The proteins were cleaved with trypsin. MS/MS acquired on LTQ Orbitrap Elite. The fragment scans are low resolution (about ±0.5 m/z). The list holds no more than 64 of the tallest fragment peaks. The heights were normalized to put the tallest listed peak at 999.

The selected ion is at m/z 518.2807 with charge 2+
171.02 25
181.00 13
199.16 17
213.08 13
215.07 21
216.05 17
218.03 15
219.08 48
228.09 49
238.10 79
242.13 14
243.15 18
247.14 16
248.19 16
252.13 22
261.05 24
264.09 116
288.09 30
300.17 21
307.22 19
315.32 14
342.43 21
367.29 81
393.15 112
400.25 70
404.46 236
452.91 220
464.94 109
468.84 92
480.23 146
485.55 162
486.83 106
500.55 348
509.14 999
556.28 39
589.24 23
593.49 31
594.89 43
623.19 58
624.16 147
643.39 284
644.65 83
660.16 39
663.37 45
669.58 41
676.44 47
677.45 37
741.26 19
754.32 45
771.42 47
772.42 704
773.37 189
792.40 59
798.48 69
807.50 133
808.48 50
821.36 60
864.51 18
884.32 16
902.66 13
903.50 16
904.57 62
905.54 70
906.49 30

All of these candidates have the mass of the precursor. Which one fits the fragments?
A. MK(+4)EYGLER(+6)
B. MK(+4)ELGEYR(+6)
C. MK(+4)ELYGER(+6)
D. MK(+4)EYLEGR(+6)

Answer D: MK(+4)EYLEGR(+6). The b and y ion matches total 10 for A, 7 for B, 9 for C and 13 for D.

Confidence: 99%
Assignments:
238.10  y2
367.29  y3
480.23  y4
643.39  y5
772.42  y6
904.57  y7
452.91  y7 2+
264.09  b2
393.15  b3
556.28  b4
669.58  b5
798.48  b6
754.32  y6-H2O
509.14  prec-H2O 2+
773.37  y6 iso1